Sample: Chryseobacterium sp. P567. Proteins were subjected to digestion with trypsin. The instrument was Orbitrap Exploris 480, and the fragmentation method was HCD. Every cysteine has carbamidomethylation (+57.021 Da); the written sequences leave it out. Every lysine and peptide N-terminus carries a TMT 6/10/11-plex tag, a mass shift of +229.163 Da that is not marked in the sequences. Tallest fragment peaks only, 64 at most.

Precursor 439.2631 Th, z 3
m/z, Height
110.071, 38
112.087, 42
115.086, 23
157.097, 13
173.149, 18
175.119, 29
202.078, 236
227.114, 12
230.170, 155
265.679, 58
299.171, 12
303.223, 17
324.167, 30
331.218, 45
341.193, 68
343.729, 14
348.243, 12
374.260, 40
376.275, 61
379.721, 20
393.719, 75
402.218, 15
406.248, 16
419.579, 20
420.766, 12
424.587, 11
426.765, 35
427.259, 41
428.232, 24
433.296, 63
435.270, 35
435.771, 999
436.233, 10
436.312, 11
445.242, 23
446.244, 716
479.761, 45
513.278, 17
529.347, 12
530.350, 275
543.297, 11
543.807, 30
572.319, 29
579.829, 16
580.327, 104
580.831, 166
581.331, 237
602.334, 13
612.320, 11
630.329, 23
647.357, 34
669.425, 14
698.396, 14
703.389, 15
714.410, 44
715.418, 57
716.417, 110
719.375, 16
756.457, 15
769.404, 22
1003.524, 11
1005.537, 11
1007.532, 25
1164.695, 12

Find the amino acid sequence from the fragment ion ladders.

Given a precursor m/z of 439.2631 and a charge of 3+, the neutral mass equals 1314.767 Da.

y ladder (C-terminus first), start = water + proton (19.018):
y1 376.275: +357.257 = K(+229.16)
y2 433.296: +57.021 = G
y3 530.350: +97.054 = P
Gap from the last y ion to MH+: 785.42 = an unresolved gap

b ladder, read from the N-terminal end, beginning with a proton (1.007):
b1 331.218: +330.211 = T with the terminal +229.16
b2 446.244: +115.026 = D
b3 543.297: +97.053 = P
b4 630.329: +87.032 = S

Given the precursor mass, the b ion at 630.329 and the y ion at 530.350 break bonds that are 156.10 apart: R

The match is the peptide TDPSRPGK. Its calculated mass is 1314.766 Da.

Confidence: confident
Fragment matches: y1+ (376.275), y2+ (433.296), y3+ (530.350), y3++ (265.679), y4++ (343.729), y6++ (435.771), b1+ (331.218), b2+ (446.244), b3+ (543.297), b4+ (630.329), b5++ (393.719), y4-NH3+ (669.425), y5-NH3+ (756.457), y6-H2O++ (426.765), y6-NH3++ (427.259), b2-H2O+ (428.232), b4-H2O+ (612.320), b5-NH3+ (769.404), a1+ (303.223), a4+ (602.334), internal-PSR (341.193), R-NH3 immonium (112.087), cleaved tag (230.170)